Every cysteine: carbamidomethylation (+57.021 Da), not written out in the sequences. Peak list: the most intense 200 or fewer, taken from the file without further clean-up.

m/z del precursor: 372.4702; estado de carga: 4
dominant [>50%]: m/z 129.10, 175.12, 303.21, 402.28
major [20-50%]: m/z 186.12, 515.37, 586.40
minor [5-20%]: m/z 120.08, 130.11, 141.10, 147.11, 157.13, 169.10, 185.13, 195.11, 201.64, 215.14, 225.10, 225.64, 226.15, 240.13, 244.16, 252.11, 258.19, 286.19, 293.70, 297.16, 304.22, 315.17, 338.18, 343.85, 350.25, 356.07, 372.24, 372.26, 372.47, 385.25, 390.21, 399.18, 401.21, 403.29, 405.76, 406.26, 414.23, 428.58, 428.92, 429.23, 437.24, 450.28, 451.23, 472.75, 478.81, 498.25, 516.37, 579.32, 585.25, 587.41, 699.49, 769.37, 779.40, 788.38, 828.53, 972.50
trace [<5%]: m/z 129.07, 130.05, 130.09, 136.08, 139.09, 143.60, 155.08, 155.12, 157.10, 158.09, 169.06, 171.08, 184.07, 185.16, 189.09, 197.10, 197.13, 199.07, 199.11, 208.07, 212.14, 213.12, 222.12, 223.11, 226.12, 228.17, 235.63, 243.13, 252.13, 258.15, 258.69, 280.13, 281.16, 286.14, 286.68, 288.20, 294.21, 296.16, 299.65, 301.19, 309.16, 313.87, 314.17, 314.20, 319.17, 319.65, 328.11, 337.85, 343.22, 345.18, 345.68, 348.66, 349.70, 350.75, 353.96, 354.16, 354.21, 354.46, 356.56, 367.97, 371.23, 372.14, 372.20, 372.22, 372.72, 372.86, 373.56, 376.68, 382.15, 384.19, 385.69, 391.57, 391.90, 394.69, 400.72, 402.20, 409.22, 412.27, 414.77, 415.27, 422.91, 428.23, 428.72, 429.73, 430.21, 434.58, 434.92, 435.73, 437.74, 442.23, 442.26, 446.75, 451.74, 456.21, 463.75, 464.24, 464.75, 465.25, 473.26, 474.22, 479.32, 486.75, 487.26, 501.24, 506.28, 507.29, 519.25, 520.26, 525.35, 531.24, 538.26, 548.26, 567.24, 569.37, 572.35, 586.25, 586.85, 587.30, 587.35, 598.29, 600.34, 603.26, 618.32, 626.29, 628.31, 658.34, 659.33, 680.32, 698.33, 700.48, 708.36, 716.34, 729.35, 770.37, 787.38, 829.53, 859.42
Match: GKESEKELALVKR (confidence 0.99)
Precursor mass error: +0.1 ppm
Matched intensity: 49%
Bonds covered: 11 of 12
From protein: Cation-dependent mannose-6-phosphate receptor (M6PR, P20645)
Species: Homo sapiens
Measured neutral mass: 1485.852 Da
Ion assignments:
m/z 175.12: y1
m/z 303.21: y2
m/z 402.28: y3
m/z 201.64: y3^2+
m/z 515.37: y4
m/z 258.19: y4^2+
m/z 586.40: y5
m/z 293.70: y5^2+
m/z 699.49: y6
m/z 350.25: y6^2+
m/z 828.53: y7
m/z 414.77: y7^2+
m/z 478.81: y8^2+
m/z 586.85: y10^2+
m/z 391.57: y10^3+
m/z 434.58: y11^3+
m/z 186.12: b2
m/z 315.17: b3
m/z 402.20: b4
m/z 531.24: b5
m/z 659.33: b6
m/z 788.38: b7
m/z 394.69: b7^2+
m/z 451.23: b8^2+
m/z 972.50: b9
m/z 486.75: b9^2+
m/z 158.09: y1-NH3
m/z 286.19: y2-NH3
m/z 143.60: y2-NH3^2+
m/z 385.25: y3-NH3
m/z 569.37: y5-NH3
m/z 405.76: y7-H2O^2+
m/z 169.10: b2-NH3
m/z 297.16: b3-H2O
m/z 384.19: b4-H2O
m/z 385.69: b7-H2O^2+
m/z 442.23: b8-H2O^2+
m/z 367.97: prec-H2O^4+
m/z 372.47: prec^4+
m/z 157.13: internal LA-CO
m/z 185.13: internal LA
m/z 215.14: internal EL-CO
m/z 228.17: internal VK
m/z 240.13: internal KE-H2O
m/z 243.13: internal EL
m/z 258.15: internal KE
m/z 296.16: internal ELA-H2O
m/z 314.17: internal ELA
m/z 345.18: internal KES
m/z 371.23: internal KEL
m/z 442.26: internal KELA
m/z 474.22: internal KESE
m/z 258.69: y4^2+ isotope
m/z 294.21: y5^2+ isotope
m/z 304.22: y2 isotope
m/z 350.75: y6^2+ isotope
m/z 372.72: prec^4+ isotope
m/z 391.90: y10^3+ isotope
m/z 403.29: y3 isotope
m/z 406.26: y7-H2O^2+ isotope
m/z 434.92: y11^3+ isotope
m/z 451.74: b8^2+ isotope
m/z 479.32: y8^2+ isotope
m/z 487.26: b9^2+ isotope
m/z 516.37: y4 isotope
m/z 587.35: y10^2+ isotope
m/z 700.48: y6 isotope
m/z 829.53: y7 isotope

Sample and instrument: Species sampled: Homo sapiens. Experimental condition: clinical group: histologically normal; time: fetal; material: liver; extract: basic reversed-phase peptide fractionation; method: basic reversed-phase fractionation, LTQ Orbitrap Elite; fraction: 17. Digestion: trypsin. The fragments were produced by HCD.